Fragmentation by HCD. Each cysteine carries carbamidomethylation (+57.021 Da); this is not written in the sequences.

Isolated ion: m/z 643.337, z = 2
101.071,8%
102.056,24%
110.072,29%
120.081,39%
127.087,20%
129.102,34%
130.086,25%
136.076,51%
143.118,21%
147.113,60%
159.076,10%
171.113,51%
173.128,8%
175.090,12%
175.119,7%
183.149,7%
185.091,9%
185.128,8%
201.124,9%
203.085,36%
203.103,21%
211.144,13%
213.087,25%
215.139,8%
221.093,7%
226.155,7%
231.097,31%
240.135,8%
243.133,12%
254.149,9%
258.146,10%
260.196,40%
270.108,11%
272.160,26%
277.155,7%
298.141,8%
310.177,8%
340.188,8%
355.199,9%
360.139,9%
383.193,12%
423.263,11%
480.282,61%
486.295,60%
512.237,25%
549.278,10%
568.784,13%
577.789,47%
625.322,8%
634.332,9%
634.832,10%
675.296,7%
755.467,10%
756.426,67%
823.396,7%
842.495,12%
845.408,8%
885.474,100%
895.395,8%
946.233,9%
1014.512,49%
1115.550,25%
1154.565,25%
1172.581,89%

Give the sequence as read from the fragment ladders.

For the precursor at m/z 643.337 in charge state 2+, the neutral mass is 1284.659 Da.

The y series goes from the C-terminus, and its starting value is water plus a proton (19.018):
y1 147.113: +128.095 = K
y2 260.196: +113.083 = L/I
y3 423.263: +163.067 = Y
y4 480.282: +57.019 = G
y6 756.426: +276.144 = maybe L/I + Y; order not shown
y7 885.474: +129.048 = E
y8 1014.512: +129.038 = E
y9 1115.550: +101.038 = T
y10 1172.581: +57.031 = G
Intact peptide (MH+) less the final y ion: 113.09 = L/I

b ions: N-terminus first, starting mass one proton (1.007):
b2 171.113: +170.106 = maybe A + V, or G + L/I; order not shown
b3 272.160: +101.047 = T

Combined: LGTEE<276.144>GYLK. These steps give only the mass of each gap. L = Leu or Ile.

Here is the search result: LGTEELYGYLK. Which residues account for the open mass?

276.144 Da is LY, whose residues add up to 276.147.
Whole peptide: calculated 1284.660 Da, measured 1284.659.

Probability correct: 0.99
Explained peaks:
imm E 102.056
y1-H2O 129.102
y1-NH3 130.086
imm Y 136.076
a2 143.118
y1 147.113
GT internal 159.076
b2 171.113
TE-CO internal 203.103
TE-H2O internal 213.087
EL-CO internal 215.139
YG internal 221.093
TE internal 231.097
EL internal 243.133
b3-H2O 254.149
y2 260.196
b3 272.160
LY internal 277.155
TEE internal 360.139
b4-H2O 383.193
y3 423.263
y4 480.282
b5-H2O 512.237
y9-H2O 2+ 549.278
y10-H2O 2+ 577.789
b6-H2O 625.322
parent-H2O 2+ 634.332
parent-NH3 2+ 634.832
y6 756.426
b8-H2O 845.408
y7 885.474
y8 1014.512
y9 1115.550
y10-H2O 1154.565
y10 1172.581